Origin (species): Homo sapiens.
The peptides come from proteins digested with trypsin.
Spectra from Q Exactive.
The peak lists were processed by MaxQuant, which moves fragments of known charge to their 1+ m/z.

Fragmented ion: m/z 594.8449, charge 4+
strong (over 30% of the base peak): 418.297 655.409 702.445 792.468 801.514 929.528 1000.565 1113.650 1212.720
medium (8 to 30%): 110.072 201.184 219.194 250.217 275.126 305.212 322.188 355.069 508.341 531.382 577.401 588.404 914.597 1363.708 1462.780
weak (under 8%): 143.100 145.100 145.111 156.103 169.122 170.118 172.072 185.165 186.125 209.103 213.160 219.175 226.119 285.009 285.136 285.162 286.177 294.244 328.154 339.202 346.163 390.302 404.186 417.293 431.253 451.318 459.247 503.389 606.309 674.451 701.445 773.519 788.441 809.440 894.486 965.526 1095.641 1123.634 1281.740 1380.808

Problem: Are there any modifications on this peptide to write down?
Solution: Yes, as follows: an iTRAQ 8-plex tag on the N-terminus, trioxidation on C8 and an iTRAQ 8-plex tag on K16.

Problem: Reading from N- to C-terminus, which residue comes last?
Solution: It is lysine (K).

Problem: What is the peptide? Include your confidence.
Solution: (itraq8)-LLGNVLVC(triox)VLAHHFGK(itraq8)
Confidence: fairly confident, 90%

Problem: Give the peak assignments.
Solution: imm. H (110.07), int. GN (172.07), int. VL-CO (185.17), int. AH (209.10), int. VL (213.16), int. HH (275.13), int. HF (285.14), cleaved tag (305.21), int. LAH (322.19), int. AHH (346.16), a1 (390.30), b1 (418.30), y1 (451.32), int. LAHH (459.25), a2 (503.39), y2 (508.34), b2 (531.38), b3 (588.40), y3 (655.41), a4 (674.45), b4 (702.45), a5 (773.52), y11^2 (788.44), y4 (792.47), b5 (801.51), b6 (914.60), y5 (929.53), y6 (1000.57), y7 (1113.65), y8 (1212.72), y9 (1363.71), y10 (1462.78)

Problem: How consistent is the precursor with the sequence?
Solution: We calculate m/z 594.8475, so the error is -4.4 ppm.

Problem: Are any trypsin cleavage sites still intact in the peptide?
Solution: No missed cleavages.

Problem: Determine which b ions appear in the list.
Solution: b1, b2, b3, b4, b5 and b6.

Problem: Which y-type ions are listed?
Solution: y1, y2, y3, y4, y5, y6, y7, y8, y9, y10 and y11.